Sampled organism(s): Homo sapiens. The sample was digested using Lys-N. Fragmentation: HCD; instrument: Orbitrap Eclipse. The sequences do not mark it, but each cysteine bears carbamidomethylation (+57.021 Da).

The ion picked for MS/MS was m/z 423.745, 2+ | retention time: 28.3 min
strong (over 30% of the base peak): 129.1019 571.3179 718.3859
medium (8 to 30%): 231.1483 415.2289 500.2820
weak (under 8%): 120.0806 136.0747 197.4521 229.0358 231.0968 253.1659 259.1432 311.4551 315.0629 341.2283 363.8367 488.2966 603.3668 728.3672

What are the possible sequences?
KFAIRPD - 99%

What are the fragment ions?
120.0806 -> imm(F); 231.0968 -> y2; 259.1432 -> b2-NH3; 341.2283 -> int. AIR; 415.2289 -> precursor-NH3 2+; 488.2966 -> int. FAIR; 500.2820 -> y4; 571.3179 -> y5; 718.3859 -> y6

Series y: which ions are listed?
y2, y4, y5 and y6.

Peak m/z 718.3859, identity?
m/z 718.3859 corresponds to y6, i.e. the last 6 residues (FAIRPD), charge 1+.

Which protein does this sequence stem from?
NADH-cytochrome b5 reductase 3 (CYB5R3, P00387), residues 156 to 162.